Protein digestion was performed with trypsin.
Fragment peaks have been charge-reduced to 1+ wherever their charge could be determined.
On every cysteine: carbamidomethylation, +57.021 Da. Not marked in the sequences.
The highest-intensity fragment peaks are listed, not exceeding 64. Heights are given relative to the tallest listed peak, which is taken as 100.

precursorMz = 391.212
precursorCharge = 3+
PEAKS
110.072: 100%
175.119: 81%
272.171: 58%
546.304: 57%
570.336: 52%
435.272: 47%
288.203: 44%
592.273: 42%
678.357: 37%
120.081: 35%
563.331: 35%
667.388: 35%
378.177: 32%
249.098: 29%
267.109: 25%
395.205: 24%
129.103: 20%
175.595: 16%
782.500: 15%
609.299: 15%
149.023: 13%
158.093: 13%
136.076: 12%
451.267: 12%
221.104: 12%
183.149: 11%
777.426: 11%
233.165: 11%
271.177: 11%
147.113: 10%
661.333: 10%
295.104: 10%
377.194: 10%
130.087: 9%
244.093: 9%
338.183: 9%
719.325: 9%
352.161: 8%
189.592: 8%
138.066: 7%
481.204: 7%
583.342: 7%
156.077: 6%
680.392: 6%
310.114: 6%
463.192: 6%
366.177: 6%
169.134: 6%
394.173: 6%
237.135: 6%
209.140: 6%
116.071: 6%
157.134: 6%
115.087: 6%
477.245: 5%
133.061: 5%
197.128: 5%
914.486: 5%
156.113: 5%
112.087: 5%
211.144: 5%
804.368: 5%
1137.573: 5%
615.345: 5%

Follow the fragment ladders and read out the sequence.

Precursor m/z 391.212 at 3+ works out to 1170.614 Da neutral mass.

Take water plus a proton (19.018) as the start and read the y series from the C-terminus:
y1 175.119: +156.101 = R
y2 288.203: +113.084 = L/I
y3 435.272: +147.069 = F
y4 563.331: +128.059 = Q
y5 678.357: +115.026 = D
y6 777.426: +99.069 = V
y7 914.486: +137.060 = H
Spacing between the final y ion and MH+: 257.14 = a gap that could be A + W, or E + K, or R + T

b ions: N-terminus first, starting mass one proton (1.007):
b? 395.205: +394.198 = a stretch of undetermined residues
b? 609.299: +214.094 = a gap that could be D + V

That gives [257.14 Da]HVDQFLR; these steps do not settle the rest. Each L may be isoleucine.

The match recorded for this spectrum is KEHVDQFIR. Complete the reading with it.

The gap of 257.14 is KE, calculated 257.138.
Its calculated mass is 1170.615 Da, and the precursor gives 1170.614.

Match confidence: 99%
Peak annotations: 110.072 Imm-H; 112.087 Imm-R-NH3; 120.081 Imm-F; 158.093 y1-NH3; 175.119 y1; 189.592 b3-NH3++; 209.140 internal HV-CO; 237.135 internal HV; 244.093 internal DQ; 249.098 internal EH-H2O; 267.109 internal EH; 271.177 y2-NH3; 288.203 y2; 352.161 internal HVD; 366.177 internal EHV; 377.194 b3-H2O; 378.177 b3-NH3; 395.205 b3; 435.272 y3; 477.245 b4-NH3; 481.204 internal EHVD; 546.304 y4-NH3; 563.331 y4; 592.273 b5-NH3; 609.299 b5; 661.333 y5-NH3; 678.357 y5; 777.426 y6; 914.486 y7